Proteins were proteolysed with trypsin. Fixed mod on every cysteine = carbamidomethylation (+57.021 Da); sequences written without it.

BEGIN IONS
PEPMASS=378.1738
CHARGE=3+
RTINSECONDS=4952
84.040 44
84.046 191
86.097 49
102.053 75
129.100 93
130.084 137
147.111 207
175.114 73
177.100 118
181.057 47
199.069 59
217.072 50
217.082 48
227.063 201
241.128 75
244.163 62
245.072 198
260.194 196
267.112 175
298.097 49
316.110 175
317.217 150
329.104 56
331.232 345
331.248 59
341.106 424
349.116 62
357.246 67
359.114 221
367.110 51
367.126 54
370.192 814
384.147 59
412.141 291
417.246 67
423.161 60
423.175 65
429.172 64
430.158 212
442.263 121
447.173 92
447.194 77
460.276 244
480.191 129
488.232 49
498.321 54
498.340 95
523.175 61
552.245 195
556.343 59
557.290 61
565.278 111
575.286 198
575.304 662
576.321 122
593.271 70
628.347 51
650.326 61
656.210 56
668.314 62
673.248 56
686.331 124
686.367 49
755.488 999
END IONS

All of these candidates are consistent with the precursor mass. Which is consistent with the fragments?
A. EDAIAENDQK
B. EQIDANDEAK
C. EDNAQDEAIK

C, EDNAQDEAIK. In terms of matched b and y ions, the counts are 3 for A, 1 for B and 9 for C.

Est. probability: 99%
Labelled peaks:
  86.097 imm(L/I)
  102.053 a1+
  129.100 y1-H2O+
  130.084 y1-NH3+
  147.111 y1+
  217.082 a2+
  227.063 b2-H2O+
  245.072 b2+
  260.194 y2+
  316.110 int. DEA
  331.232 y3+
  341.106 b3-H2O+
  359.114 b3+
  412.141 b4-H2O+
  429.172 int. DNAQ
  430.158 b4+
  442.263 y4-H2O+
  460.276 y4+
  557.290 y5-H2O+
  575.304 y5+
  656.210 b6-NH3+
  673.248 b6+
  686.331 y6-NH3+